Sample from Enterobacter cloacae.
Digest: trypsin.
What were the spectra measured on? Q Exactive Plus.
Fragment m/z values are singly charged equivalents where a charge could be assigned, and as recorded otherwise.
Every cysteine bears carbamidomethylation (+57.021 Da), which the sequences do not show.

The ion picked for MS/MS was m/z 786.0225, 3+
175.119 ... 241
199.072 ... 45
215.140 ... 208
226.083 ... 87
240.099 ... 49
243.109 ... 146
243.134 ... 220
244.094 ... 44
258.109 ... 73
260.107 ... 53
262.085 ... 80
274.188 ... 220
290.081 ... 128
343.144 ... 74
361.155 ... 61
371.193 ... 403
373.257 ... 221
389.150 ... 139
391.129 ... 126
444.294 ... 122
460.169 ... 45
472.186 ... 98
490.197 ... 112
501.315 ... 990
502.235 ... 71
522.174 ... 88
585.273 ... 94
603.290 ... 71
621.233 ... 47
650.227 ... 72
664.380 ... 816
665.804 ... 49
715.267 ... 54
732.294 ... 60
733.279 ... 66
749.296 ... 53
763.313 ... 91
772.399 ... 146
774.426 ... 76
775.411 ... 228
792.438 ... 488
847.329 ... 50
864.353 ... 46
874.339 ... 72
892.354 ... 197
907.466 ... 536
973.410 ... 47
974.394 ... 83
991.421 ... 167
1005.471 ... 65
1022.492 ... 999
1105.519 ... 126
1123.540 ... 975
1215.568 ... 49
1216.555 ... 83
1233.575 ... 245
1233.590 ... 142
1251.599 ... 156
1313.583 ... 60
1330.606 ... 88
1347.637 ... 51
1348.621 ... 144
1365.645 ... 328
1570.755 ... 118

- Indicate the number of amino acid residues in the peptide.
  It has 20 residues.

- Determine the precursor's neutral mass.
  Mass (neutral) 2355.046 Da, computed as (m/z − 1.00728) × 3.

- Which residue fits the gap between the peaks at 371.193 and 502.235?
  A residue mass of 131.040, that of methionine (M), matches the observed gap of 131.042.

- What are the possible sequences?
  - IEQMTCEVNQTDDQYGAVVR | 0.99

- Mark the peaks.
  175.119 is y1, 215.140 is a2, 240.099 is internal EQ-H2O, 243.109 is internal NQ, 243.134 is b2, 244.094 is internal DQ, 258.109 is internal EQ, 260.107 is internal QM, 262.085 is internal TC, 274.188 is y2, 290.081 is internal CE, 343.144 is internal QMT-H2O, 361.155 is internal QMT, 371.193 is b3, 373.257 is y3, 389.150 is internal EQM, 391.129 is internal TCE, 444.294 is y4, 460.169 is internal QTDD, 490.197 is internal EQMT, 501.315 is y5, 502.235 is b4, 522.174 is internal MTCE, 585.273 is b5-H2O, 664.380 is y6, 763.313 is b6, 775.411 is y7-NH3, 792.438 is y7, 874.339 is b7-H2O, 892.354 is b7, 907.466 is y8, 973.410 is b8-H2O, 974.394 is b8-NH3, 991.421 is b8, 1005.471 is y9-NH3, 1022.492 is y9, 1123.540 is y10, 1233.590 is y11-H2O, 1251.599 is y11, 1347.637 is y12-H2O, 1348.621 is y12-NH3, 1365.645 is y12